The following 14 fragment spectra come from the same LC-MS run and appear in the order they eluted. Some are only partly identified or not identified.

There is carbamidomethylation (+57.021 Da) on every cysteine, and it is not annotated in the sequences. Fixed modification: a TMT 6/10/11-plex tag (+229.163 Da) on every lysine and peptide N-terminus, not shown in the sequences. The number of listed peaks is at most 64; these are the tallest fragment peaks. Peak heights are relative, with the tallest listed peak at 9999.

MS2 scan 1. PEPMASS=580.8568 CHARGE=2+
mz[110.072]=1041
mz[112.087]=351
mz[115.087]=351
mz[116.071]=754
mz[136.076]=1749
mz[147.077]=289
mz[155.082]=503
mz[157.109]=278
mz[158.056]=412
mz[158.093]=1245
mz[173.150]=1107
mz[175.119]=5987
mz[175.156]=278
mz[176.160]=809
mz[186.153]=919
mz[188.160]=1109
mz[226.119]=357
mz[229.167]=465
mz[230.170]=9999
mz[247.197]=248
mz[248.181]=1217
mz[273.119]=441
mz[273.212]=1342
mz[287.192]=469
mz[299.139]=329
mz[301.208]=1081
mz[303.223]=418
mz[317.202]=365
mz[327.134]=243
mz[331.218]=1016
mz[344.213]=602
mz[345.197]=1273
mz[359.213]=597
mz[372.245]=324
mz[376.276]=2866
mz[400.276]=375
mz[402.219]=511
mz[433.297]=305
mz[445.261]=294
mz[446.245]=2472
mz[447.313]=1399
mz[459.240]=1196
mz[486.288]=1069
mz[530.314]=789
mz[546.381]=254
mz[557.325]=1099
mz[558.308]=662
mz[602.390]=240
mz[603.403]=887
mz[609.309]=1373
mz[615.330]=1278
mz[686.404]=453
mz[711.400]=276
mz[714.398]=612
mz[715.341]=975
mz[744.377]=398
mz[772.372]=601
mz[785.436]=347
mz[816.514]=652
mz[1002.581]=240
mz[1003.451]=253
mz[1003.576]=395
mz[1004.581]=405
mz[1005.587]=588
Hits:
#1 DGGVGVAK	probable
Mass error: +2.0 ppm; Protein match: peptidylprolyl isomerase (EMIHUDRAFT_204568, R1CX76); Taxon: Emiliania huxleyi; Measured neutral mass: 1159.699 Da
Assigned peaks: intact tag = 230.17; a1 = 317.20; b1 = 345.20; y1 = 376.28; b2 = 402.22; y2 = 447.31; b3 = 459.24; a4 = 530.31; y3 = 546.38; b4 = 558.31; y4 = 603.40; b5 = 615.33; a6 = 686.40; b6 = 714.40; b7 = 785.44; y7 = 816.51

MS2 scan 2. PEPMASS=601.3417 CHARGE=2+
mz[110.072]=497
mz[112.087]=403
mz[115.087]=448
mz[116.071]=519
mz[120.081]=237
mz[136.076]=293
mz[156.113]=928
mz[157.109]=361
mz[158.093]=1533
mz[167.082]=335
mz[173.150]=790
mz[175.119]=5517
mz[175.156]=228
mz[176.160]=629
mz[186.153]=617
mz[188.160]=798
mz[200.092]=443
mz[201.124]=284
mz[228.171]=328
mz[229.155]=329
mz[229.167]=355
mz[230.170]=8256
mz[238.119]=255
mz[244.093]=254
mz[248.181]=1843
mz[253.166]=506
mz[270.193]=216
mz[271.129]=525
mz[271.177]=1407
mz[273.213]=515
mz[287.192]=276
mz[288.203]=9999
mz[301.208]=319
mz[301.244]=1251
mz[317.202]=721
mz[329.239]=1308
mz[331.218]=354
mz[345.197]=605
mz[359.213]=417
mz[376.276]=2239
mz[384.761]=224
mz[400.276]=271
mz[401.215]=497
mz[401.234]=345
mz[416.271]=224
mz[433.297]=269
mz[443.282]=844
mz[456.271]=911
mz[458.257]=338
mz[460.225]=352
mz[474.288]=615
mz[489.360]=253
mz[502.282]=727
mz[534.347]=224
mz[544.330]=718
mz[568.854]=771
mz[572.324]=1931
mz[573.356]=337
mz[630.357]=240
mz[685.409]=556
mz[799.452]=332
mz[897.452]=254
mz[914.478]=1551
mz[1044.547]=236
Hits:
#1 VNELNDLR	probable
Mass error: +1.9 ppm; Protein match: 50S ribosomal protein L10 (EMIHUDRAFT_443529, R1EH59); Taxon: Emiliania huxleyi; Measured neutral mass: 1200.669 Da
Assigned peaks: immonium R-NH3 = 112.09; y1-H2O = 157.11; y1-NH3 = 158.09; y1 = 175.12; intact tag = 230.17; int. NE = 244.09; y2-H2O = 270.19; y2-NH3 = 271.18; y2 = 288.20; a1 = 301.24; b1 = 329.24; b2 = 443.28; a3 = 544.33; b3 = 572.32; y5 = 630.36; b4 = 685.41; b5 = 799.45; b6-NH3 = 897.45; b6 = 914.48

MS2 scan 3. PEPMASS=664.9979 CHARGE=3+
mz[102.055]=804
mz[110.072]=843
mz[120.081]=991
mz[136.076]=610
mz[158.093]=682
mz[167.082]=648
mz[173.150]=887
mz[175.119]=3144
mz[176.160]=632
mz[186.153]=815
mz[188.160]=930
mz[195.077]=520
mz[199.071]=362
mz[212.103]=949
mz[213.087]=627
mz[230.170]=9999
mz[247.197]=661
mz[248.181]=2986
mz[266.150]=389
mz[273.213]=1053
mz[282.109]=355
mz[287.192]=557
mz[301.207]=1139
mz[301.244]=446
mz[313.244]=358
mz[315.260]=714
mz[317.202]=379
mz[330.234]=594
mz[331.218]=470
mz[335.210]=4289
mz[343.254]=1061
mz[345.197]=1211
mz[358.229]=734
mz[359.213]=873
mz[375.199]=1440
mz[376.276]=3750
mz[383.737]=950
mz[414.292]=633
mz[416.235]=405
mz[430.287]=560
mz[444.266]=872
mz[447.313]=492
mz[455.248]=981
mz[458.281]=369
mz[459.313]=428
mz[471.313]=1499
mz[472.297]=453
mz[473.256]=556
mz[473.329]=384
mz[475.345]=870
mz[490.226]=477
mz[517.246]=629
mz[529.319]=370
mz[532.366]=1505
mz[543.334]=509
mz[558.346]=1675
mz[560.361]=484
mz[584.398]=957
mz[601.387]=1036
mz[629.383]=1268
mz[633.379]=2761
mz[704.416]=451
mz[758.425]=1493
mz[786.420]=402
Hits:
#1 LSQAEIEQM(ox)VEDAER	probable
Mass error: +2.3 ppm; Protein match: Heat shock protein Hsp70, ER (EMIHUDRAFT_66708, R1DSW3); Taxon: Emiliania huxleyi; Measured neutral mass: 1991.972 Da
Assigned peaks: immonium E = 102.06; y1-NH3 = 158.09; y1 = 175.12; intact tag = 230.17; a1 = 315.26; b1 = 343.25; y3 = 375.20; b2 = 430.29; y4 = 490.23; b3 = 558.35; a4 = 601.39; b4 = 629.38; b5 = 758.43

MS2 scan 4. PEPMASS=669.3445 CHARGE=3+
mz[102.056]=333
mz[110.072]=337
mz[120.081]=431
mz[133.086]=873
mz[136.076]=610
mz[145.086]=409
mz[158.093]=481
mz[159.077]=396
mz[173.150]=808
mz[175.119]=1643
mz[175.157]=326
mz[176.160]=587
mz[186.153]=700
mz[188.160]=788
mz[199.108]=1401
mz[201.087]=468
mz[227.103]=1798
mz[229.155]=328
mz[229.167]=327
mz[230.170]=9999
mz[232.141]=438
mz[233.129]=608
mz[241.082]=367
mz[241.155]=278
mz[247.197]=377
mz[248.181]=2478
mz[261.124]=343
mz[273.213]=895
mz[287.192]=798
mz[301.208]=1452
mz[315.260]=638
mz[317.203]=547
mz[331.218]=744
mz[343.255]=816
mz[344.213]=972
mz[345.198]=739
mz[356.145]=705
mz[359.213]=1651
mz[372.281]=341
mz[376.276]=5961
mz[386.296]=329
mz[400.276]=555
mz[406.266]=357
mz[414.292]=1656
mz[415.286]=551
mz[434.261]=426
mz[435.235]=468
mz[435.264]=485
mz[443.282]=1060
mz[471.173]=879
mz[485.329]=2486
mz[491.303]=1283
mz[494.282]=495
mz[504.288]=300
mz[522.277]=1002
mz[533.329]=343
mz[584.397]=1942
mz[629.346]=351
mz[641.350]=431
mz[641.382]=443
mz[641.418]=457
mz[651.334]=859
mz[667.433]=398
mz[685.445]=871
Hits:
#1 ALAVTPEEDAECDK	probable
Mass error: +1.8 ppm; Protein match: Uncharacterized protein (EMIHUDRAFT_447695, R1EIN3); Taxon: Emiliania huxleyi; Measured neutral mass: 2005.012 Da
Assigned peaks: immonium E = 102.06; intact tag = 230.17; a1 = 273.21; b1 = 301.21; int. PEE = 356.15; y1 = 376.28; a2 = 386.30; b2 = 414.29; int. PEED = 471.17; b3 = 485.33; y2 = 491.30; b4 = 584.40; y3 = 651.33; b5-H2O = 667.43; b5 = 685.45

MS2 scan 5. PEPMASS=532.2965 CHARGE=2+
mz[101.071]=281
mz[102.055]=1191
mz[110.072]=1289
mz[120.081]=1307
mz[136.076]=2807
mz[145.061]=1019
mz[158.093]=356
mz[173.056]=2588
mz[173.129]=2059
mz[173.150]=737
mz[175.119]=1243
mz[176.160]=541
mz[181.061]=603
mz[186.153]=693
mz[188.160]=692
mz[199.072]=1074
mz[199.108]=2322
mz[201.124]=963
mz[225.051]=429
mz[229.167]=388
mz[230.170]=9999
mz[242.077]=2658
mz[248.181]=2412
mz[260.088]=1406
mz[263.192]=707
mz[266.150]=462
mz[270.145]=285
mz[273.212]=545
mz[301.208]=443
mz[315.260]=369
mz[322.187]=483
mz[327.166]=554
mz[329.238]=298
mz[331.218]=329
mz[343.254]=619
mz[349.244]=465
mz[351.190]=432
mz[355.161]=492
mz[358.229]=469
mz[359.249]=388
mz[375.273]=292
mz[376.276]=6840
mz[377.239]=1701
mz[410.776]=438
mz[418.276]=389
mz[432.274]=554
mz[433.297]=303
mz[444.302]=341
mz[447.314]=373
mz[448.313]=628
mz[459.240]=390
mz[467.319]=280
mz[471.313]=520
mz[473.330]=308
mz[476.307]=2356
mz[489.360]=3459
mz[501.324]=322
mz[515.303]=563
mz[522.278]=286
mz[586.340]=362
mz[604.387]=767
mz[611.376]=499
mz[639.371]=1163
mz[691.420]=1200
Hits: unidentified
Measured neutral mass: 1062.578 Da

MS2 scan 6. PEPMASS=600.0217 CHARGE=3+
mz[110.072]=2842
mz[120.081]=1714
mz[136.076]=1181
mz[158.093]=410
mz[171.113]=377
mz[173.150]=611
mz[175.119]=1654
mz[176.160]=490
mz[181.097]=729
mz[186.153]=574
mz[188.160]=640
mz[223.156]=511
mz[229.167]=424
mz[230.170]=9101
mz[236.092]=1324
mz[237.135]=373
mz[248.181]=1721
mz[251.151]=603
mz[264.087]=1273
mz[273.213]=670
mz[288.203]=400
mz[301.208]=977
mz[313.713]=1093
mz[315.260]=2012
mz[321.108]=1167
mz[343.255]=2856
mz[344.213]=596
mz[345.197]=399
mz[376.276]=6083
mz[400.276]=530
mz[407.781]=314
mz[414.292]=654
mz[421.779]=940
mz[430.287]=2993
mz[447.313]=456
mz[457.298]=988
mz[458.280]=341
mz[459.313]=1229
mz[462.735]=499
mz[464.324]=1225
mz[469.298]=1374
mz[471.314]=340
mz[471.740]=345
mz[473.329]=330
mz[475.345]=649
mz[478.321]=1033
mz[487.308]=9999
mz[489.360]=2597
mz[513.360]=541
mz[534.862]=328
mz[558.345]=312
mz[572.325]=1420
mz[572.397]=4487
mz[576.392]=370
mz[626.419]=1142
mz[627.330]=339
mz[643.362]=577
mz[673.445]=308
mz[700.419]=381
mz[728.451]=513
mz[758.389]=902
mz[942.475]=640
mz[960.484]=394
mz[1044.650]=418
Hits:
#1 NLDADTTLVHLK	confident
Mass error: +1.7 ppm; Protein match: DNA replication complex GINS protein PSF2 (EHUX00137_LOCUS45747, A0A7S3X5E7); Taxon: Emiliania huxleyi; Measured neutral mass: 1797.043 Da
Assigned peaks: immonium H = 110.07; intact tag = 230.17; y3^2 = 313.71; b1 = 344.21; y1 = 376.28; b2 = 457.30; y2 = 489.36; b3 = 572.33; y3 = 626.42; b4 = 643.36; b5 = 758.39; b7-H2O = 942.48; b7 = 960.48

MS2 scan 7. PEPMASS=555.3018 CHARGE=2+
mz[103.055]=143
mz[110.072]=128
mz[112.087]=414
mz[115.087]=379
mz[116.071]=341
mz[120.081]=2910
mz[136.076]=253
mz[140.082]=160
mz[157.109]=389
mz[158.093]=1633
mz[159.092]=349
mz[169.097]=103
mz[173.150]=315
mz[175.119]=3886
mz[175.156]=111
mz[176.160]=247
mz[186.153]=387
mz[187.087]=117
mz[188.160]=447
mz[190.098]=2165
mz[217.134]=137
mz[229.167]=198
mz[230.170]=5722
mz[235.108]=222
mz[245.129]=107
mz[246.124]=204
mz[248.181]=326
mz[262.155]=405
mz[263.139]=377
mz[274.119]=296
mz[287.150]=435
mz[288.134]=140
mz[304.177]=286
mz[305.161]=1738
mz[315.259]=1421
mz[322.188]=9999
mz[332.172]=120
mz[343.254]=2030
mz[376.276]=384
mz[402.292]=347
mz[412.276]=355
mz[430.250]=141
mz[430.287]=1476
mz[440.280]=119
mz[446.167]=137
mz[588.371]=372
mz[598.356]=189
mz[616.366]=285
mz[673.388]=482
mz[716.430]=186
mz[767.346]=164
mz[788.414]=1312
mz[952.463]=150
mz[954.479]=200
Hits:
#1 LSWGDFR	likely
Measured neutral mass: 1108.589 Da
Assigned peaks: immonium R-NH3 = 112.09; immonium F = 120.08; y1-H2O = 157.11; y1-NH3 = 158.09; immonium W = 159.09; y1 = 175.12; intact tag = 230.17; int. SW-CO = 246.12; int. SW = 274.12; y2-H2O = 304.18; y2-NH3 = 305.16; a1 = 315.26; y2 = 322.19; b1 = 343.25; a2 = 402.29; b2-H2O = 412.28; b2 = 430.29; int. SWGD = 446.17; a3 = 588.37; b3-H2O = 598.36; b3 = 616.37; b4 = 673.39; y6 = 767.35; b5 = 788.41

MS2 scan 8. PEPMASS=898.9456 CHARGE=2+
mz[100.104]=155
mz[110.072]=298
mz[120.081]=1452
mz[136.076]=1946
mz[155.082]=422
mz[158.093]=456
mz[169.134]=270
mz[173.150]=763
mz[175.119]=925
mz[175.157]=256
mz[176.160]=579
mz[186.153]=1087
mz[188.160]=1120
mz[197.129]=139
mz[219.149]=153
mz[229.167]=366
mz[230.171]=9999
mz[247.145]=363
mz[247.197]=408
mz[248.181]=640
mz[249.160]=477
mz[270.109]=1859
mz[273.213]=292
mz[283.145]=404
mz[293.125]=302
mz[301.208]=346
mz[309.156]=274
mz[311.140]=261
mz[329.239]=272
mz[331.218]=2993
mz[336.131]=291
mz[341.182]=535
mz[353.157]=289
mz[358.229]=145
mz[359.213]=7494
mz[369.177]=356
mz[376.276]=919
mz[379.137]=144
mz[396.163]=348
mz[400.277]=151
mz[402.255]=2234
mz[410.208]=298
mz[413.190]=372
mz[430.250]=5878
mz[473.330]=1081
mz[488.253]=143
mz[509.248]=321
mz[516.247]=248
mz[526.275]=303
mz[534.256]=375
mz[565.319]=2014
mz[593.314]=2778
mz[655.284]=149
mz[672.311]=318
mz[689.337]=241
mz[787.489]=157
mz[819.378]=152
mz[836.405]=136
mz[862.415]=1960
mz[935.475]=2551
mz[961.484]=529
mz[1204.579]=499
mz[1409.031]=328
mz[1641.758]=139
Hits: unidentified
Measured neutral mass: 1795.877 Da

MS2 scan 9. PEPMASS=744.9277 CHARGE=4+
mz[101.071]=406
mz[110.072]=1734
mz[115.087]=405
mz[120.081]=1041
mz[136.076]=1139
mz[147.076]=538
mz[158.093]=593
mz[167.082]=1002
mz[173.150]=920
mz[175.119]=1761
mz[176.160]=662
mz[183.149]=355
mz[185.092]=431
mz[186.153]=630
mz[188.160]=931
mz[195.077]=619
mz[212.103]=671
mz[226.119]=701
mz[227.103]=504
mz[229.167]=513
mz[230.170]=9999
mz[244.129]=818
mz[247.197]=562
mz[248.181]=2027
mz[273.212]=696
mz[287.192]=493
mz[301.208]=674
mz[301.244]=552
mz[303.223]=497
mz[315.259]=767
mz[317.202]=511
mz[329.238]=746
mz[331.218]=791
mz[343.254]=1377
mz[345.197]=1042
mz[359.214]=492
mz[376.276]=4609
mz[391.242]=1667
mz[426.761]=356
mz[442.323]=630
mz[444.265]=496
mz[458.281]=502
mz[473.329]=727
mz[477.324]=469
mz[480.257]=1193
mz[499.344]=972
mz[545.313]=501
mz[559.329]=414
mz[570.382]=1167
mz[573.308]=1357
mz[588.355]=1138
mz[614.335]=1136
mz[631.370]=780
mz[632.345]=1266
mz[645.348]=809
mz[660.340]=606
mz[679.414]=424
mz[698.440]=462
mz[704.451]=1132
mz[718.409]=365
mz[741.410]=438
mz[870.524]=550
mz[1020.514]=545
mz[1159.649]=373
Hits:
#1 LVGAQTAIQM(ox)M(ox)LTGQQVKPDK	probable
Mass error: +2.0 ppm; Measured neutral mass: 2975.682 Da
Assigned peaks: immonium Q = 101.07; intact tag = 230.17; a1 = 315.26; b1 = 343.25; y1 = 376.28; b2 = 442.32; b3 = 499.34; b4 = 570.38; y3 = 588.36; y8^2 = 679.41; b5 = 698.44; b7 = 870.52

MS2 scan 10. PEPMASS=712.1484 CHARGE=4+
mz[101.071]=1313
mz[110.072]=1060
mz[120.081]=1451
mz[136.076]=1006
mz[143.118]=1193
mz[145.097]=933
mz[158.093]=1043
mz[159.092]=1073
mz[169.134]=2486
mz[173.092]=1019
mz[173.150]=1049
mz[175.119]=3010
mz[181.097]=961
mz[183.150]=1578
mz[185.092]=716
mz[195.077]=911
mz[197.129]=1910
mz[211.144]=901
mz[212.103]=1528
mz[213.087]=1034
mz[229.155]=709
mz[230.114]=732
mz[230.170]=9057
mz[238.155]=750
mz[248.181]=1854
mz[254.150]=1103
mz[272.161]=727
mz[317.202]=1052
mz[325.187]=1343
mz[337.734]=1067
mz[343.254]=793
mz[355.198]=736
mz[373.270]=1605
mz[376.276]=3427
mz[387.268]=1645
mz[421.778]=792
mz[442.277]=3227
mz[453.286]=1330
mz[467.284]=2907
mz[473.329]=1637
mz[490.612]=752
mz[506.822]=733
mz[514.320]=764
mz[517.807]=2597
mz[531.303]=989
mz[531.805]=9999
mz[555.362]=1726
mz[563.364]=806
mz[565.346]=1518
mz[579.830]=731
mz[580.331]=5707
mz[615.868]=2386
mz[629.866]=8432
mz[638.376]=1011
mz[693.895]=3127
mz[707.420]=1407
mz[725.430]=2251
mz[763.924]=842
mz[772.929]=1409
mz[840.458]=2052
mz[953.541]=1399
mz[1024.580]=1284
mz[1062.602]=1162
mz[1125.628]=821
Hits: unidentified
Measured neutral mass: 2844.564 Da

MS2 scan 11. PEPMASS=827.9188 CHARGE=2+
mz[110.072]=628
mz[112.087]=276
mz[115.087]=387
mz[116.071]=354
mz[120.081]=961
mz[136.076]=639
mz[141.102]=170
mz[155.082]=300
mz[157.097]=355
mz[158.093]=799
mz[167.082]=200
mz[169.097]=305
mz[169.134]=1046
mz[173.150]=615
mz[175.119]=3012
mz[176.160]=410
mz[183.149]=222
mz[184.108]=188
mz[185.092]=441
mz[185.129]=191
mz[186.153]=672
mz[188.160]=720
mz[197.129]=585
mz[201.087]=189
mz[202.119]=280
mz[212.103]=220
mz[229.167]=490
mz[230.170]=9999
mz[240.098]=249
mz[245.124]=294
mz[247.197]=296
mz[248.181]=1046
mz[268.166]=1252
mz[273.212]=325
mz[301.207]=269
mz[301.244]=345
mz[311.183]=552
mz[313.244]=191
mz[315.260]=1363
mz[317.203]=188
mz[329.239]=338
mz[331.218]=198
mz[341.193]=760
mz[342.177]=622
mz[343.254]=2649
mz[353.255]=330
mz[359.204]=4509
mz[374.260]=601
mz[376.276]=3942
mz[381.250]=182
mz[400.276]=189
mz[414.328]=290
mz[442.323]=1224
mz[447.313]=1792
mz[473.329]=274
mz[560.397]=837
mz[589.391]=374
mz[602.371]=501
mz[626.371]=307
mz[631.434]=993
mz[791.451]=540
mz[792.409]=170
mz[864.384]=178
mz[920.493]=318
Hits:
#1 LVFSDEFNDPSR	probable
Mass error: +1.8 ppm; Measured neutral mass: 1653.823 Da
Assigned peaks: immonium R-NH3 = 112.09; immonium F = 120.08; y1-NH3 = 158.09; y1 = 175.12; intact tag = 230.17; y2-NH3 = 245.12; a1 = 315.26; y3-H2O = 341.19; y3-NH3 = 342.18; b1 = 343.25; y3 = 359.20; a2 = 414.33; b2 = 442.32; b3 = 589.39; b5 = 791.45; y7 = 864.38; b6 = 920.49

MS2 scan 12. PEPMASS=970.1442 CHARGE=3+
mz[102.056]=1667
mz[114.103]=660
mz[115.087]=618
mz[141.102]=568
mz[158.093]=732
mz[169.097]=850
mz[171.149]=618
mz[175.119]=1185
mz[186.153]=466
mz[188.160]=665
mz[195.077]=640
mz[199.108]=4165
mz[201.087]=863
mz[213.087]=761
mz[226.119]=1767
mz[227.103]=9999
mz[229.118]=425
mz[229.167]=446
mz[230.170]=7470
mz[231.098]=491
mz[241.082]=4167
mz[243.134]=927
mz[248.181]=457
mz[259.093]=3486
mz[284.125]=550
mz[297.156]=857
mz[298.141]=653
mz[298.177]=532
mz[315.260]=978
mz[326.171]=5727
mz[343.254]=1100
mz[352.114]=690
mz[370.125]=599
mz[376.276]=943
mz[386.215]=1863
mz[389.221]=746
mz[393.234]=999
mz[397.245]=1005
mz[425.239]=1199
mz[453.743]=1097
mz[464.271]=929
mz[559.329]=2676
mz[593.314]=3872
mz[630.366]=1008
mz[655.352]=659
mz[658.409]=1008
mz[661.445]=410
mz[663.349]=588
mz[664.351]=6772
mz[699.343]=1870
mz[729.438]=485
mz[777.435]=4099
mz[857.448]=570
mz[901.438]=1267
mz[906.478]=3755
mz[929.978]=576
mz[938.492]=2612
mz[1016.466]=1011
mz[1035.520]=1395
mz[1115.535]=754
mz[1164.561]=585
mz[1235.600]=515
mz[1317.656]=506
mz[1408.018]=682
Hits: no peptide assigned
Measured neutral mass: 2907.411 Da

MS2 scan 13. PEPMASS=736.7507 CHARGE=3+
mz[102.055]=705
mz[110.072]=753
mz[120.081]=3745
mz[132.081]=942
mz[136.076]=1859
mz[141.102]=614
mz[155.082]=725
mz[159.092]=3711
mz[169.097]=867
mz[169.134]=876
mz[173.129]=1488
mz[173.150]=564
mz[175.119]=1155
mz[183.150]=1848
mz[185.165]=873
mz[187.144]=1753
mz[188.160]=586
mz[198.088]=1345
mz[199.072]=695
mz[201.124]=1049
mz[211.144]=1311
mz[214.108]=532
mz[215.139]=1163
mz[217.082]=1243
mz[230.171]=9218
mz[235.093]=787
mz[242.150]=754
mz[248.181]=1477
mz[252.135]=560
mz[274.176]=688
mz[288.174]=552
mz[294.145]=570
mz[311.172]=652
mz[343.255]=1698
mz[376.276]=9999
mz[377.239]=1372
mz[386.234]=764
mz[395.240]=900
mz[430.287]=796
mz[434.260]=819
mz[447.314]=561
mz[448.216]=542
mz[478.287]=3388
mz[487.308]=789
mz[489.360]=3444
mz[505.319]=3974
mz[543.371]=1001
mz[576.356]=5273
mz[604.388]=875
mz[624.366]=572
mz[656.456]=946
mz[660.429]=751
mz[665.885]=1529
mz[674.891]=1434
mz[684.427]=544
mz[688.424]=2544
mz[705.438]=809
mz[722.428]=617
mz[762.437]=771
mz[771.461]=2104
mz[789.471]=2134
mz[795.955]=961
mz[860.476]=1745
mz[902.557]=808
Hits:
#1 FTPITLQSLDTWAEK	confident
Mass error: +2.7 ppm; Measured neutral mass: 2207.230 Da
Assigned peaks: immonium E = 102.06; immonium F = 120.08; immonium W = 159.09; int. SL-CO = 173.13; int. PI-CO = 183.15; int. IT-CO = 187.14; int. DT-H2O = 199.07; int. SL = 201.12; int. PI = 211.14; int. IT = 215.14; int. DT = 217.08; intact tag = 230.17; int. LQ = 242.15; y1 = 376.28; b1 = 377.24; b2 = 478.29; y2-H2O = 487.31; y2 = 505.32; y3 = 576.36; a4 = 660.43; b4 = 688.42; y4 = 762.44; b5-H2O = 771.46; b5 = 789.47; b6 = 902.56

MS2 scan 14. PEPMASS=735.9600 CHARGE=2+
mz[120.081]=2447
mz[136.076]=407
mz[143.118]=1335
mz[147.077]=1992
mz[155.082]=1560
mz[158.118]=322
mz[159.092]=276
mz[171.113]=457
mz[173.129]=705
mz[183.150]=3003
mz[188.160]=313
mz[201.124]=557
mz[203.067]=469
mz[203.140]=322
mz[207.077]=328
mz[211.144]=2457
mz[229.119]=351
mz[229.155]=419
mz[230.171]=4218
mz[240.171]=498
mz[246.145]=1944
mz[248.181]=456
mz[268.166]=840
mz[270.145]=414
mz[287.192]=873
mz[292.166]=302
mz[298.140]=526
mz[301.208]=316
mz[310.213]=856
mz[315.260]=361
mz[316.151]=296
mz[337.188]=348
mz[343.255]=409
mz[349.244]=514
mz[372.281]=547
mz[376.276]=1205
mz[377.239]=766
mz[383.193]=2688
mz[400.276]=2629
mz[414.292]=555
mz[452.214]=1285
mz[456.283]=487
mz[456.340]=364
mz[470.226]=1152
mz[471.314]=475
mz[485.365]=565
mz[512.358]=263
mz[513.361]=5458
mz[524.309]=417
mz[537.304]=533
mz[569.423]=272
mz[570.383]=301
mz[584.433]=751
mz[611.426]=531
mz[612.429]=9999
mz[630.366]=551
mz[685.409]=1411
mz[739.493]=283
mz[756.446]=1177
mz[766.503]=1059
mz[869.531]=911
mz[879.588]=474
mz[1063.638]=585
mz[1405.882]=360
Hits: none found
Measured neutral mass: 1469.905 Da

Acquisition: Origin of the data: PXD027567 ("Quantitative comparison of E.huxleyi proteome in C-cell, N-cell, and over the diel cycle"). The sample analysed here came from Emiliania huxleyi. The protease here was trypsin. Spectra were recorded on Q Exactive HF using HCD fragmentation.